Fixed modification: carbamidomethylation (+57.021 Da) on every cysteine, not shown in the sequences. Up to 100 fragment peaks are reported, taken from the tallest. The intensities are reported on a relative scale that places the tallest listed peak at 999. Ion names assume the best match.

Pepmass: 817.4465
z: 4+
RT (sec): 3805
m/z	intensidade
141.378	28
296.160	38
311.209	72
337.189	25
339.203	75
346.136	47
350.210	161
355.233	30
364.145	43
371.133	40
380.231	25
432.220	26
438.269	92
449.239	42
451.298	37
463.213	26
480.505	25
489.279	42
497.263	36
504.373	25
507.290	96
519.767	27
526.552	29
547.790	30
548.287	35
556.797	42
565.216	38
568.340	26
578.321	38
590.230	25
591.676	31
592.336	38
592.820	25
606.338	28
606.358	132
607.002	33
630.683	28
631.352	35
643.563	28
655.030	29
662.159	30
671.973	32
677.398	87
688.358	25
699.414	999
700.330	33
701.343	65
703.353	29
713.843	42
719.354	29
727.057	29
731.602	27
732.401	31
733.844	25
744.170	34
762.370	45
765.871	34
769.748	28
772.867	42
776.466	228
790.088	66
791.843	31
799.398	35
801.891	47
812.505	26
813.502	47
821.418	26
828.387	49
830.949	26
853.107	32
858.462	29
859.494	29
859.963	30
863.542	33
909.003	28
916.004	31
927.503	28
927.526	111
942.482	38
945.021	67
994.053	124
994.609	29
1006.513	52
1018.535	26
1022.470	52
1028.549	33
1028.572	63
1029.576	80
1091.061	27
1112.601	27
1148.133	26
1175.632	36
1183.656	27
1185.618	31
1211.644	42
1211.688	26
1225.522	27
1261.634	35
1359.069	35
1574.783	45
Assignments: no assignments
Possible identities: unidentified
Observed mass: 3265.757 Da

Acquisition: Sample species: Homo sapiens. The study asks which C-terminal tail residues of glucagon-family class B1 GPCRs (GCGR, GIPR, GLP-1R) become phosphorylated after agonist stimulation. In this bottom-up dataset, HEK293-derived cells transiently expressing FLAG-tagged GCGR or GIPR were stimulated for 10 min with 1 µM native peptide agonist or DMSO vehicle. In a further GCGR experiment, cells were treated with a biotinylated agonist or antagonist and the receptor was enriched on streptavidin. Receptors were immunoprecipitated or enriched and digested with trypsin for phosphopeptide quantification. The sample: strain: FreeStyle 293-F; material: cells; treatment: vehicle (DMSO); time: 10 min. Enzymatic digestion was performed using trypsin.